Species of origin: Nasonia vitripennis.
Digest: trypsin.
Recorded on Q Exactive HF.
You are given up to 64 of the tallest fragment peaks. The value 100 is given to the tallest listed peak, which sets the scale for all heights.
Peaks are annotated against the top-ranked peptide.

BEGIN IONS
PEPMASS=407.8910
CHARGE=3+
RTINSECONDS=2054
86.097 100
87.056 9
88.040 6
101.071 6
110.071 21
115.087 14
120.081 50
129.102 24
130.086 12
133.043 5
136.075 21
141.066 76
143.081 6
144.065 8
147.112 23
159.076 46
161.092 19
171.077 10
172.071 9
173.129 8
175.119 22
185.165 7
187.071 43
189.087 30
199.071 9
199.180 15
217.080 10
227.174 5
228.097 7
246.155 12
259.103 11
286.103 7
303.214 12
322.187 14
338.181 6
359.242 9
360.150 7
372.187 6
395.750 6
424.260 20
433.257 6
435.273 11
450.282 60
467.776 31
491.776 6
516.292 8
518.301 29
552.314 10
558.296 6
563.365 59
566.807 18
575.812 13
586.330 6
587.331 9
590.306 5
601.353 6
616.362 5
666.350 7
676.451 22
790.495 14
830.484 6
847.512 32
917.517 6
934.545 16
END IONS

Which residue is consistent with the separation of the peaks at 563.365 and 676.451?
The residue matching the gap of 113.086 is leucine or isoleucine (L/I), residue mass 113.084.

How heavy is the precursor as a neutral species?
1220.651 Da [(m/z − 1.00728) × 3].

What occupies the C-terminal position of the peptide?
Lysine (K)

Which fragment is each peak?
L/I immonium 86.097 | y3 450.282 | y4 563.365 | F immonium 120.081 | a2 159.076 | b2 187.071 | y7 847.512 | y8^2 467.776 | TS internal 189.087 | y9^2 518.301 | y1-H2O 129.102 | y1 147.112 | y5 676.451 | y7^2 424.260 | TS-CO internal 161.092 | y10-H2O^2 566.807 | y8 934.545 | LI-CO internal 199.180 | y6 790.495 | y10^2 575.812 | y2 303.214 | y1-NH3 130.086 | SGN internal 259.103 | DT internal 217.080 | TS-H2O internal 171.077 | GN internal 172.071 | DT-H2O internal 199.071 | N immonium 87.056 | TSGN internal 360.150 | y6^2 395.750 | D immonium 88.040 | y3-NH3 433.257 | y7-NH3 830.484 | SGNL internal 372.187 | y8-NH3 917.517 | LI internal 227.174

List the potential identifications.
#1 ADTSGNLIFRK	99%

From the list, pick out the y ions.
y1, y2, y3, y4, y5, y6, y7, y8, y9 and y10.

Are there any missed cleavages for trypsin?
Yes: after R10 (1 in all).

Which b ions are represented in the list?
b2.